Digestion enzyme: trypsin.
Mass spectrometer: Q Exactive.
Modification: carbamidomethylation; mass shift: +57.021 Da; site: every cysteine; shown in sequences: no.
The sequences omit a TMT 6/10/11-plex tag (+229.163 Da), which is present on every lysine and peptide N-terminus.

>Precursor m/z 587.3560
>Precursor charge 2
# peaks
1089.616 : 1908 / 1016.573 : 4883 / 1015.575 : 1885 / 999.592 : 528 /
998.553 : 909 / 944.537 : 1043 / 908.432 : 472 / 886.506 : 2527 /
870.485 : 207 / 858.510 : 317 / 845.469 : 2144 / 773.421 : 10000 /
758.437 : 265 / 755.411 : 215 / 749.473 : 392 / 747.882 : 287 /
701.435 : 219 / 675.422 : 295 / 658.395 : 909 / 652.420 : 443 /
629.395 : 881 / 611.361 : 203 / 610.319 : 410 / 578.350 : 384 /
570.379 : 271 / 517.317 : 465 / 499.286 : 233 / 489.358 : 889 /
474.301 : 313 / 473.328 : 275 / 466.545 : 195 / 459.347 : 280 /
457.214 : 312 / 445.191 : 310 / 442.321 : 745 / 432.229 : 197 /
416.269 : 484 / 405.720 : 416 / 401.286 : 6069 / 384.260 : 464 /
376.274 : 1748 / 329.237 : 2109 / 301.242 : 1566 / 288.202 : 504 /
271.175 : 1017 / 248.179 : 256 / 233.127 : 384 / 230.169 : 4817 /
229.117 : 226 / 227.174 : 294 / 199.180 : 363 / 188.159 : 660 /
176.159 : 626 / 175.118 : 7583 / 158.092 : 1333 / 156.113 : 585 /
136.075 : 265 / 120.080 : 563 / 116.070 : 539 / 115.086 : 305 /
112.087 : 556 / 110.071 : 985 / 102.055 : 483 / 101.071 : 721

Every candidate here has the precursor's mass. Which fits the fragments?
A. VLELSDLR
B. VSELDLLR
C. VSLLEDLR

VSELDLLR, option B. The matched b and y ions number 7 for A, 12 for B and 8 for C.

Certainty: 0.99
Labelled peaks: 175.12 is y1+ | 288.20 is y2+ | 401.29 is y3+ | 629.40 is y5+ | 758.44 is y6+ | 845.47 is y7+ | 329.24 is b1+ | 416.27 is b2+ | 658.40 is b4+ | 773.42 is b5+ | 886.51 is b6+ | 999.59 is b7+ | 158.09 is y1-NH3+ | 271.18 is y2-NH3+ | 384.26 is y3-NH3+ | 499.29 is y4-NH3+ | 755.41 is b5-H2O+ | 301.24 is a1+ | 517.32 is a3+ | 858.51 is a6+ | 578.35 is prec-H2O++ | 199.18 is int. LL-CO | 227.17 is int. LL | 229.12 is int. LD | 445.19 is int. SELD | 102.06 is Imm-E | 112.09 is Imm-R-NH3 | 230.17 is cleaved tag